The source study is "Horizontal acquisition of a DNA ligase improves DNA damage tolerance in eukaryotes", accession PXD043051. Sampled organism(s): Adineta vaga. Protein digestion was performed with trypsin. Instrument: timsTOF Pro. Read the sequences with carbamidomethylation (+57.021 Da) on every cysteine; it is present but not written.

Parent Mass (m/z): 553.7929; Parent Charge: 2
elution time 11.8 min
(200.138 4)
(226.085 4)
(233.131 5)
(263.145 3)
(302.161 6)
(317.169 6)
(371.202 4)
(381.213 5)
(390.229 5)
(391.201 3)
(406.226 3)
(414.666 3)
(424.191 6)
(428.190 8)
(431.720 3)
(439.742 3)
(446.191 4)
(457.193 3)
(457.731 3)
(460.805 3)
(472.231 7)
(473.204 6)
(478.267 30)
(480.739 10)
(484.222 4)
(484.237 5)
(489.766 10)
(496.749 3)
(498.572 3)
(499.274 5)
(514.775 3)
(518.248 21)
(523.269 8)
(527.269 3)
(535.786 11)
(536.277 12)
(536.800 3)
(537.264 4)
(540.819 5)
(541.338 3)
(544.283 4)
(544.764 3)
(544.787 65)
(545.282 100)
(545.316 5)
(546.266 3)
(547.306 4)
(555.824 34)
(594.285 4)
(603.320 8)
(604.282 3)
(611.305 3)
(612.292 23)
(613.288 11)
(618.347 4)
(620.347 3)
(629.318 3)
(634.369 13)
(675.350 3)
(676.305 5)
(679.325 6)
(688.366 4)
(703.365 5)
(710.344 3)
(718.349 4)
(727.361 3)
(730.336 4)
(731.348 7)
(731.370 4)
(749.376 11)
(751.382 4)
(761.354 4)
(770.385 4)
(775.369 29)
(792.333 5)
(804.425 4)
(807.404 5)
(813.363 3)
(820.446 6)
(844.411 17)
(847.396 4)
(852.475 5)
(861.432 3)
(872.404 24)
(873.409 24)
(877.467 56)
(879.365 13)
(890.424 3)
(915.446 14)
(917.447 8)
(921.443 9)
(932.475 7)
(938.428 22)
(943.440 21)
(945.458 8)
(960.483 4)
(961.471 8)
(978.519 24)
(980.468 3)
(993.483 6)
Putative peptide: QTGWRPYAK, probability 99%
Modifications: none
Theoretical neutral mass: 1105.5669 Da
Precursor error: +3.9 ppm
Explained intensity: 47%
Bonds covered: 7 of 8
Measured neutral mass: 1105.571 Da
Order not fixed by the main ion series: Y7-A8
Assignments:
y3	381.213
y4	478.267
y5	634.369
y6	820.446
y7	877.467
y8	978.519
y8^2	489.766
b5	629.318
b8	960.483
b8^2	480.739
y2-H2O	200.138
b5-H2O	611.305
b5-NH3	612.292
b7-NH3	872.404
b8-NH3	943.440
b8-NH3^2	472.231
a8	932.475
precursor-H2O^2	544.787
precursor-NH3^2	545.282
b7-NH3 13C	873.409